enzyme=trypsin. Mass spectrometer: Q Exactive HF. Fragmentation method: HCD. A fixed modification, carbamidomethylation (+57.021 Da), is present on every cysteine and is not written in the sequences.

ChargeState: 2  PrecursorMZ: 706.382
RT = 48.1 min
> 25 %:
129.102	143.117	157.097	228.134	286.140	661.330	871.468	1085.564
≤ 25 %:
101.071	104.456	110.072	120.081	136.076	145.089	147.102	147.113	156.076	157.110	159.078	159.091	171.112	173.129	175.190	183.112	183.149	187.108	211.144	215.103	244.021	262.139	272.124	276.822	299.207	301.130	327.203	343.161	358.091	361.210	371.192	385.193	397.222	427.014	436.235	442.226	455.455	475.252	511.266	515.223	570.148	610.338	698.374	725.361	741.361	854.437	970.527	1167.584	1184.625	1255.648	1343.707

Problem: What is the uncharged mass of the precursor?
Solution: 1410.749 Da, obtained as 2 × (m/z − 1.00728).

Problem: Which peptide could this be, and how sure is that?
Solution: GVAVDVPIWNVDK
Confidence in the match: 99%

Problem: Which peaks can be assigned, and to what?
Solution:
157.097	b2+
228.134	b3+
871.468	y7+
129.102	a2+
286.140	AVD internal
143.117	VA-CO internal
661.330	y5+
1085.564	y9+
442.226	b5+
171.112	VA internal
211.144	PI internal
511.266	PIWN internal
475.252	y4+
299.207	a4+
183.149	PI-CO internal
610.338	PIWNV internal
970.527	y8+
301.130	WN internal
327.203	b4+
215.103	VD internal
436.235	y7++
262.139	y2+
147.113	y1+
725.361	PIWNVD internal
397.222	PIW internal
1184.625	y10+
854.437	y7-NH3+
187.108	VD-CO internal
159.091	immonium W
515.223	WNVD internal
361.210	y3+